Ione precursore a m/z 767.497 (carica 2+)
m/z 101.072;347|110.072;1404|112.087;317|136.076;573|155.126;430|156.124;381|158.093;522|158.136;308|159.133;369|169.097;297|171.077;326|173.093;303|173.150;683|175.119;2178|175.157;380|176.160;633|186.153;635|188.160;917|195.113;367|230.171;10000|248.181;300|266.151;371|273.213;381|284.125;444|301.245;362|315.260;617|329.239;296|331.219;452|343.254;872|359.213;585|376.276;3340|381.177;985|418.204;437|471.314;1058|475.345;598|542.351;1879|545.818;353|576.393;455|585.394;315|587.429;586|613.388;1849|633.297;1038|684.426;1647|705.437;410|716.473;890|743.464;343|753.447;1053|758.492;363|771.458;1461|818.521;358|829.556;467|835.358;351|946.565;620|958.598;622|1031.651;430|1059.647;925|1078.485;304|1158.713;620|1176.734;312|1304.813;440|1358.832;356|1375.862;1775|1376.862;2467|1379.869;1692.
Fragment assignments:
376.276 → y1
475.345 → y2
576.393 → y3
705.437 → y4
818.521 → y5
359.213 → b1
716.473 → b2
829.556 → b3
958.598 → b4
1059.647 → b5
1158.713 → b6
331.219 → a1
1031.651 → a5
758.492 → precursor-H2O(2+)
230.171 → whole tag
Suggested sequence: (tmt)-EK(tmt)IETVK(tmt) (99%)
Molecular formula: C61[13C]12H127N12[15N]3O19
Monoisotopic mass: 1532.9746 Da
Explained intensity: 36%
Cleavages seen: 6 of 6
Order not shown by the fragments: none

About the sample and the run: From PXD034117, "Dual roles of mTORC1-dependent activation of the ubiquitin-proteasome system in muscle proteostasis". organism=Mus musculus. Conditions of this sample: material: skeletal muscle. Protease: trypsin. For these measurements the instrument was Q Exactive HF.